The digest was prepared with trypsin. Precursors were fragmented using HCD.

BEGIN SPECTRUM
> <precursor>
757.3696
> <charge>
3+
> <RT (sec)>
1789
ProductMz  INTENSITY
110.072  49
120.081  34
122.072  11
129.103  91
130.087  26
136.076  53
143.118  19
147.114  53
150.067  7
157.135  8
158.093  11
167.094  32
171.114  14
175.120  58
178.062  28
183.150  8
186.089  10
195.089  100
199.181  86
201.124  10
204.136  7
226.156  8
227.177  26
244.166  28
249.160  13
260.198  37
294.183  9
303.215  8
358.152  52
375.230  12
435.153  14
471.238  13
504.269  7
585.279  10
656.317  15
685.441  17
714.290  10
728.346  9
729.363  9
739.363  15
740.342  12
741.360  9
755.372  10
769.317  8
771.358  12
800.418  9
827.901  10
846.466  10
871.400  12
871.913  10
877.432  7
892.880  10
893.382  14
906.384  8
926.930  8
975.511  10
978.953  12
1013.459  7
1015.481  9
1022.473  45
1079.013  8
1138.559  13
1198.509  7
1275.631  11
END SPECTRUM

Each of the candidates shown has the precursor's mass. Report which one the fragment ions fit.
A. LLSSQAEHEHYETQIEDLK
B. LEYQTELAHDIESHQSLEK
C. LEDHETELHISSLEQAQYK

A, i.e. LLSSQAEHEHYETQIEDLK. Matching b and y ions: 14 for A, 3 for B and 2 for C.

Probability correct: 0.99
Annotated peaks: 147.114 [y1+] | 260.198 [y2+] | 375.230 [y3+] | 504.269 [y4+] | 846.466 [y7+] | 975.511 [y8+] | 1138.559 [y9+] | 1275.631 [y10+] | 771.358 [y12++] | 871.400 [y14++] | 978.953 [y16++] | 1022.473 [y17++] | 1079.013 [y18++] | 227.177 [b2+] | 129.103 [y1-H2O+] | 130.087 [y1-NH3+] | 926.930 [y15-NH3++] | 1013.459 [y17-H2O++] | 199.181 [a2+] | 110.072 [immonium H] | 136.076 [immonium Y]